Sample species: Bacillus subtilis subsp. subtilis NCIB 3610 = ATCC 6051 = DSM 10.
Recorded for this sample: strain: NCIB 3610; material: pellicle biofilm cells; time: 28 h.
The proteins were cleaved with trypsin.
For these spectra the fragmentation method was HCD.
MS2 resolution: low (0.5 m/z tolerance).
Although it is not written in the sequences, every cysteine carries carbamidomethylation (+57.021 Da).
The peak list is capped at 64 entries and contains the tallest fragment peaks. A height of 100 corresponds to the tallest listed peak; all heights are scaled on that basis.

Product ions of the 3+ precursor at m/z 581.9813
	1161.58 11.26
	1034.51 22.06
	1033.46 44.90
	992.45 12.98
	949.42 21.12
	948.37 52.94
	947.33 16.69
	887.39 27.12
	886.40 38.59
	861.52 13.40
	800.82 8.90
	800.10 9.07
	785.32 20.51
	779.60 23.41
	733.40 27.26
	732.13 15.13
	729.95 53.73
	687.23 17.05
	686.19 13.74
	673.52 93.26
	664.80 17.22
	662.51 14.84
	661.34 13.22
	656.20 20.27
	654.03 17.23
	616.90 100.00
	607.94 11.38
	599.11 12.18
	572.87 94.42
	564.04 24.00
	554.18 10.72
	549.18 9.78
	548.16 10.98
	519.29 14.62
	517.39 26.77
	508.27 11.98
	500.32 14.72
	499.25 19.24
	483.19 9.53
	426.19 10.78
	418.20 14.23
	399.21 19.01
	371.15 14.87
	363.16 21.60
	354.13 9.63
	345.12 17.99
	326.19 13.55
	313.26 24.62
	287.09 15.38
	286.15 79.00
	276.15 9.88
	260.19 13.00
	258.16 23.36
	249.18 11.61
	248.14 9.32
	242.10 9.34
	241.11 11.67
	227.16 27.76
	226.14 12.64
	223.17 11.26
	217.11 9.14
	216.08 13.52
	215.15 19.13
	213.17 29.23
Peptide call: GEVIIAQFTEHTSAIK
How sure: 0.99
Precursor error: +1.0 ppm; Share of listed intensity explained: 46%; Protein: Transcription attenuation protein MtrB (mtrB, P19466); Protein's organism: Bacillus subtilis; Neutral mass: 1742.922 Da; Stretches of unproven order: G1-E2, S13-A14, I15-K16
Matched peaks:
m/z 616.90: y11²⁺
m/z 673.52: y12²⁺
m/z 286.15: b3
m/z 729.95: y13²⁺
m/z 1033.46: y9
m/z 886.40: y8
m/z 887.39: y8 iso1
m/z 517.39: y9²⁺
m/z 779.60: y14²⁺
m/z 258.16: a3
m/z 1034.51: y9 iso1
m/z 785.32: y7
m/z 656.20: y6
m/z 399.21: b4
m/z 371.15: a4
m/z 519.29: y5
m/z 418.20: y4
m/z 260.19: y2
m/z 1161.58: y10